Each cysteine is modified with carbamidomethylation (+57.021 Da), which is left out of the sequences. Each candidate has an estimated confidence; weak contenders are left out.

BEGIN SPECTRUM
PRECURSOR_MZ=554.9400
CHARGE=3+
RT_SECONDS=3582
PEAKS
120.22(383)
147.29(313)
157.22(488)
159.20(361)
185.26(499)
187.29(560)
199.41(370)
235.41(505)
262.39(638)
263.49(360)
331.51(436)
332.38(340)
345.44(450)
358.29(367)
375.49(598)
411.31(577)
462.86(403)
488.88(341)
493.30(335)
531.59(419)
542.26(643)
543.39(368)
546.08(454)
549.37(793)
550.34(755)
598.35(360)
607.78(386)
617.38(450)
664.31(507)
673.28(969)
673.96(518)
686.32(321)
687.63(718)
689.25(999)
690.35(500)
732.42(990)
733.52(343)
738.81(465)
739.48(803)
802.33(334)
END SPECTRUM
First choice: MLKDEGQKDENDLK
Assignment confidence: more likely than not, 75%
Could also be: something unlisted - less likely, 25%
Precursor neutral mass: 1661.798 Da
Interpreted peaks:
147.29: y1
187.29: b3++
345.44: a3
375.49: y3
549.37: parent-H2O+++
617.38: b5
802.33: b7

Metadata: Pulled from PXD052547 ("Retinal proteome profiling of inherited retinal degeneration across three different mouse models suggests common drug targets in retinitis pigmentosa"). This one is from Mus musculus. Peptides were generated by digestion with trypsin. Fragmentation was carried out by HCD, with Orbitrap Fusion Lumos as the instrument. Low-resolution MS/MS; allow 0.5 m/z on fragment masses.